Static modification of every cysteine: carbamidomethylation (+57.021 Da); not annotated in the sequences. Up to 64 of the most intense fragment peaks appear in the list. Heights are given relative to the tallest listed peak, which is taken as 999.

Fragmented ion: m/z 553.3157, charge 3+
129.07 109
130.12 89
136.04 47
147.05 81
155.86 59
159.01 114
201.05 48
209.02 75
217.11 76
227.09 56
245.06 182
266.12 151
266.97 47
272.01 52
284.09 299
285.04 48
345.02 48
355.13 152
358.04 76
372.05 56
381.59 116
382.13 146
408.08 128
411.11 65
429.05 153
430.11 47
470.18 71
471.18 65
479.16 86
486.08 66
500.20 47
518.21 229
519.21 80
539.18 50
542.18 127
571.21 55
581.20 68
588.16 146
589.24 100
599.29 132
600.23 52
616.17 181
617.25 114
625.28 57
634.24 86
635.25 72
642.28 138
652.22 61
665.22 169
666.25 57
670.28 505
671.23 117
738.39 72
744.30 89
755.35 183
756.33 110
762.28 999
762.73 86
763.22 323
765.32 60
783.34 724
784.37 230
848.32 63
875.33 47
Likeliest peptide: KLDELAIIPFYAHK, 99%
PTMs: none; Formula: C80H124N18O20; Mass error: +0.8 ppm; Cleavages seen: 10 of 13; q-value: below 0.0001; Source protein: Deoxyuridine 5'-triphosphate nucleotidohydrolase (dut, Q113K0); Location: 7-20; Precursor neutral mass: 1656.925 Da; Residues whose order the peaks leave open: K1-E4
Marked peaks:
147.05 y_1
284.09 y_2
355.13 y_3
518.21 y_4
665.22 y_5
762.28 y_6
381.59 y_6²⁺
875.33 y_7
486.08 b_4
599.29 b_5
670.28 b_6
783.34 b_7
129.07 y_1-H2O
266.12 y_2-H2O
500.20 y_4-H2O
744.30 y_6-H2O
581.20 b_5-H2O
642.28 a_6 or y_11-H2O²⁺
136.04 Y immonium
519.21 y_4 13C
600.23 b_5 13C
666.25 y_5 13C
671.23 b_6 13C
784.37 b_7 13C

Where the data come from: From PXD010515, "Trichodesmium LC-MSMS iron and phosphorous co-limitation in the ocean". Sample from Trichodesmium erythraeum IMS101. Proteolysis was carried out with trypsin. Acquisition instrument: Orbitrap Fusion. Fragment tolerance: 0.5 m/z.